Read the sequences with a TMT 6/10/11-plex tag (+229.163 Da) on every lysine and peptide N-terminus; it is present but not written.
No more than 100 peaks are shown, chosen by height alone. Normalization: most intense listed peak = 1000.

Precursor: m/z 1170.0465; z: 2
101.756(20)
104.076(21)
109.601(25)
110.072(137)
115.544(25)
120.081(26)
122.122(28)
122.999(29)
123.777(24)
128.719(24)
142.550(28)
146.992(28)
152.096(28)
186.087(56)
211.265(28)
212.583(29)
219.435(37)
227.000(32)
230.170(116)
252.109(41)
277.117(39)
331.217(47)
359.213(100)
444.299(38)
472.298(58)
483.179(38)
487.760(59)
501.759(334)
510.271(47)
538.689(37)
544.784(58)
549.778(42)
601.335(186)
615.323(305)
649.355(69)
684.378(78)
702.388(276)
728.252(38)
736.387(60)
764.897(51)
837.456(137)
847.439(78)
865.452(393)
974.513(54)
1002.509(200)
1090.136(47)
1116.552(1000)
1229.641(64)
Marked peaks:
359.213	b1 +E
472.298	b2 +I
601.335	b3 +E
702.388	b4 +T
865.452	b5 +Y
1002.509	b6 +H
1116.552	b7 +N
1229.641	b8 +L
736.387	b10^2 +LE
764.897	b11^2 +G
684.378	b4-18
847.439	b5-18
331.217	a1
444.299	a2
837.456	a5
974.513	a6
186.087	int GQ
252.109	int HN
277.117	int FE
110.072	Imm-H
120.081	Imm-F
230.170	cleaved tag
Possible peptides: {"EIETYHNLLEGGQEDFES": 0.99}
Calculated monoisotopic mass: 2338.0804 Da | Mass error: -0.8 ppm | Backbone bonds with an ion: 10 of 17 | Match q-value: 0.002 | Protein: Keratin, type I cytoskeletal 9 (KRT9, P35527) | Taxon: Homo sapiens | Order not fixed by the main ion series: L9-E10, G12-S18

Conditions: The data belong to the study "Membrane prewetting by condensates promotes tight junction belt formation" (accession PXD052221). Sample source (organism): Canis lupus familiaris. Experimental condition: strain: MDCK-II. Peptides were produced with trypsin as the protease. The mass spectrometer was Orbitrap Fusion Lumos.